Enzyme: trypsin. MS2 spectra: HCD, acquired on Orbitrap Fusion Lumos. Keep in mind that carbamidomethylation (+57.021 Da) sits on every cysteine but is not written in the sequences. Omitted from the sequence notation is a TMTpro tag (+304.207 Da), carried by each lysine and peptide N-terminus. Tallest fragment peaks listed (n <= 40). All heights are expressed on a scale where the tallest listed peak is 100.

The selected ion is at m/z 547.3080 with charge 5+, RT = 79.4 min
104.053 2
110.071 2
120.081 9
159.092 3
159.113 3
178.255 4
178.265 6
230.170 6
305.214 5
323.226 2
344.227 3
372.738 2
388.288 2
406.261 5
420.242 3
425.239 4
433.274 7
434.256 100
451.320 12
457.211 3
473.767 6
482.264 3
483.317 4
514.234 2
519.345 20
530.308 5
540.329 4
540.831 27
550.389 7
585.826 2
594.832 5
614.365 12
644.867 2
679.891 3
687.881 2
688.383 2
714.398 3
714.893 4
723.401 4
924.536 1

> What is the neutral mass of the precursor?
2731.504 Da, the result of (m/z minus 1.00728) times 5.

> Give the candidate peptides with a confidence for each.
DLKDFMSVELSDGHVK, 99%

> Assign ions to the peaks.
104.053,imm M
110.071,imm H
120.081,imm F
305.214,whole tag
344.227,y3++
372.738,y4++
420.242,b1
451.320,y1
473.767,y6++
483.317,b3++
530.308,y7++
540.831,b4++
550.389,y2
585.826,y8-H2O++
594.832,y8++
614.365,b5++
679.891,b6++
687.881,y10++
688.383,y10++ iso1
714.398,b7-H2O++
714.893,b7-NH3++
723.401,b7++